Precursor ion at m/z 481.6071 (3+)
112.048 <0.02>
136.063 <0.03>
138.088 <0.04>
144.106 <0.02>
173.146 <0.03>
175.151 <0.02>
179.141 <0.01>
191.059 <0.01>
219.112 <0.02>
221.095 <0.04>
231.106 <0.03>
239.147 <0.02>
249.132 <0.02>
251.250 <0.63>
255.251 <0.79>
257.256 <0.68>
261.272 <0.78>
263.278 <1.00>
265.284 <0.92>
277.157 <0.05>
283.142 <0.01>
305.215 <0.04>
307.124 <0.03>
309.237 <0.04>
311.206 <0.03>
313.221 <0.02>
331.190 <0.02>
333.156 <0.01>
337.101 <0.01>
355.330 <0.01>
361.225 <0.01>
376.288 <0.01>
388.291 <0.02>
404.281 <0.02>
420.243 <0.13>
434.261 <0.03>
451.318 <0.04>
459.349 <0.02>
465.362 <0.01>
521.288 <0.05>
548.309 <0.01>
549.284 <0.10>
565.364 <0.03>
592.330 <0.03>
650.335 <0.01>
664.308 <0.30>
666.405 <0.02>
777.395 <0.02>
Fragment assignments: 305.215 is tag ion | 420.243 is b1 | 451.318 is y1 | 521.288 is a2 | 549.284 is b2 | 565.364 is y2 | 664.308 is b3 | 666.405 is y3 | 777.395 is b4
Peptide call: [TMTpro]-DEDLTNK[TMTpro] 90%
PTMs: a TMTpro tag on the N-terminus and a TMTpro tag on K7
Elemental formula: C49[13C]14H105N11[15N]4O22
Organism: Cricetulus griseus
Precursor neutral mass: 1441.799 Da

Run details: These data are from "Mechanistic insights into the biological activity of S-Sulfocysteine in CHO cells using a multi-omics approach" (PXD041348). Material from Cricetulus griseus was analysed. Conditions of this sample: run type: fraction series; strain: CHO-K1 GS; material: cells; extract: tryptic peptides, high pH reversed-phase fraction; fraction: fraction 1. Digested with trypsin. Which instrument? timsTOF Pro.